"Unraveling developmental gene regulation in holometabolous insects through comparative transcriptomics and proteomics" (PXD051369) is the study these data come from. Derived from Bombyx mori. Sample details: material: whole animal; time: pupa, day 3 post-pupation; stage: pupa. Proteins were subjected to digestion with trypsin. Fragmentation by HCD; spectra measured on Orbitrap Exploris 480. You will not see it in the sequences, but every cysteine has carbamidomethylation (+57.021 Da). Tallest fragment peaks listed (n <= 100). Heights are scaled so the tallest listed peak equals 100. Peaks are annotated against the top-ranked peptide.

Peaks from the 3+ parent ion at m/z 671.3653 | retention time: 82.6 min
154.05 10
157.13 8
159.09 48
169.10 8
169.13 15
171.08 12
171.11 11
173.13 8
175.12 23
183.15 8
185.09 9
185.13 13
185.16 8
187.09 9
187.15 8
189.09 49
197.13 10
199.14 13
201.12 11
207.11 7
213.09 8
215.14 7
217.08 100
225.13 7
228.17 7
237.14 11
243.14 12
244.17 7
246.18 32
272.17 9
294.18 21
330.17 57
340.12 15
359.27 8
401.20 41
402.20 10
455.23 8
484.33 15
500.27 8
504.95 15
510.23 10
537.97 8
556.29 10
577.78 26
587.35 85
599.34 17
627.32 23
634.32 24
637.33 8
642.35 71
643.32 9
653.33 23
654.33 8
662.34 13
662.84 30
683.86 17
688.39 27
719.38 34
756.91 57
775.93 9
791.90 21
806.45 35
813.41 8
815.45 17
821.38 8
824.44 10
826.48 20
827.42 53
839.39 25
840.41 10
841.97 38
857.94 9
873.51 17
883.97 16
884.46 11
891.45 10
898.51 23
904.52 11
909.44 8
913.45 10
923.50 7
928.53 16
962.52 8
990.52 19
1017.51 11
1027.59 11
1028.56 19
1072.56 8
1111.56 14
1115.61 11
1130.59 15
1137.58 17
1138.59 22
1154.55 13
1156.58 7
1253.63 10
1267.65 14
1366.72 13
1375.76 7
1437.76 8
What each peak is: 189.09 [a2+], 217.08 [b2+], 228.17 [y2-H2O+], 246.18 [y2+], 330.17 [b3+], 340.12 [int. HSD], 359.27 [y3+], 401.20 [b4+], 500.27 [b5+], 587.35 [y10++], 599.34 [y16+++], 637.33 [b6+], 642.35 [y17+++], 688.39 [y12++], 756.91 [y13++], 791.90 [b14++], 806.45 [y14++], 821.38 [b8-H2O+], 827.42 [b15++], 839.39 [b8+], 841.97 [y15++], 883.97 [b16++], 898.51 [y16++], 904.52 [y8+], 1375.76 [y12+]
Putative peptide: SELAVHSDIRPFTEALVK - very strong
PTMs: none | Monoisotopic mass: 2011.0738 Da | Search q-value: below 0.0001 | From protein: 2-hydroxyacyl-CoA lyase (692884, Q2F5Z5) | Position in protein: 331-348 | Protein's organism: Bombyx mori | Stretches of unproven order: S7-D8, I9-R10, P11-E14, V17-K18